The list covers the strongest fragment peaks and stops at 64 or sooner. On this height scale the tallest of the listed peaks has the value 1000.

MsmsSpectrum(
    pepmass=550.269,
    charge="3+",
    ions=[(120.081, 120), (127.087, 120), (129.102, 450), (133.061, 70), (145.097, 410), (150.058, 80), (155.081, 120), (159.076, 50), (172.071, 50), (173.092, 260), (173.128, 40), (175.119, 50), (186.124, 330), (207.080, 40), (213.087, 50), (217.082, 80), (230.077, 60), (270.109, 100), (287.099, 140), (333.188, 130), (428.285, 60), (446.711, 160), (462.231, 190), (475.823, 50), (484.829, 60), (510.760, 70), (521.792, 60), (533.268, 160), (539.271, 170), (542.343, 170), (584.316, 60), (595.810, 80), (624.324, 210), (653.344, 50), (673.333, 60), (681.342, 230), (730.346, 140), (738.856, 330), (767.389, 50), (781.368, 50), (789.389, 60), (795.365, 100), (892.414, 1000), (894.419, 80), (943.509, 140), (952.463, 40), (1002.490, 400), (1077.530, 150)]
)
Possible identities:
1. ATDNGLGKPDFAEASR (0.99)
Calculated monoisotopic mass: 1647.7853 Da
Backbone bonds with an ion: 13 of 15
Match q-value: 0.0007
Taxon: Mus musculus
Fragment annotation: 120.081 -> imm. F, 145.097 -> a2, 155.081 -> b2-H2O, 159.076 -> internal AS, 172.071 -> internal NG, 173.092 -> b2, 175.119 -> y1, 186.124 -> internal GK, 213.087 -> internal PD, 217.082 -> internal TD, 230.077 -> internal DN, 270.109 -> b3-H2O, 287.099 -> internal DNG, 333.188 -> y3, 446.711 -> y8²⁺, 462.231 -> y4, 510.760 -> y9²⁺, 533.268 -> y5, 539.271 -> y10²⁺, 595.810 -> y11²⁺, 624.324 -> y12²⁺, 681.342 -> y13²⁺, 730.346 -> y14-NH3²⁺, 738.856 -> y14²⁺, 789.389 -> y15²⁺, 795.365 -> y7, 892.414 -> y8, 1002.490 -> y9-H2O, 1077.530 -> y10

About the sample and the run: In terms of species, the sample is from Mus musculus. Sample conditions: material: brain. enzyme=trypsin. What were the spectra measured on? Q Exactive.